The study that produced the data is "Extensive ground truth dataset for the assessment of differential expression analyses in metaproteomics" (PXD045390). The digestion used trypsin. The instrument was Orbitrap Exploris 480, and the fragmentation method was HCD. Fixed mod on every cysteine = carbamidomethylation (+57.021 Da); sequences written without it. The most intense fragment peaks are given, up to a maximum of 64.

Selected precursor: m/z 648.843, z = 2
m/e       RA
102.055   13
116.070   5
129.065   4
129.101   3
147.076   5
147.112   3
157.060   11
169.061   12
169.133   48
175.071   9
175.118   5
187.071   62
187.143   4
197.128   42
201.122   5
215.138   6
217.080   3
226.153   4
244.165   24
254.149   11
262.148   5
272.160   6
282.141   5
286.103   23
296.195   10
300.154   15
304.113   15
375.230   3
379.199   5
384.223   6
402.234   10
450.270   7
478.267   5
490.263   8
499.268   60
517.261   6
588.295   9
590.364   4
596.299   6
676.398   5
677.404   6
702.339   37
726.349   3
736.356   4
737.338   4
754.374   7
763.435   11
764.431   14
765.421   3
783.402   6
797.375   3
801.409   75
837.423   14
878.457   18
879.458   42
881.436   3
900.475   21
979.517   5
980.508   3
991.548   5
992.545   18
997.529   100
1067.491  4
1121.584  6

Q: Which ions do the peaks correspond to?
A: 147.112 [y1+], 244.165 [y2+], 402.234 [y4+], 517.261 [y5+], 588.295 [y6+], 702.339 [y7+], 801.409 [y8+], 900.475 [y9+], 997.529 [y10+], 499.268 [y10++], 187.071 [b2+], 300.154 [b3+], 129.101 [y1-H2O+], 226.153 [y2-H2O+], 384.223 [y4-H2O+], 783.402 [y8-H2O+], 979.517 [y10-H2O+], 980.508 [y10-NH3+], 490.263 [y10-H2O++], 169.061 [b2-H2O+], 282.141 [b3-H2O+], 379.199 [b4-H2O+], 478.267 [b5-H2O+], 102.055 [a1+], 272.160 [a3+], 169.133 [internal-PV-CO], 197.128 [internal-PV], 296.195 [internal-PVV], 596.299 [internal-PVVNAD]

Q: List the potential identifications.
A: EGLPVVNADGTPK
Confidence: 99%

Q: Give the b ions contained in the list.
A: b2 and b3.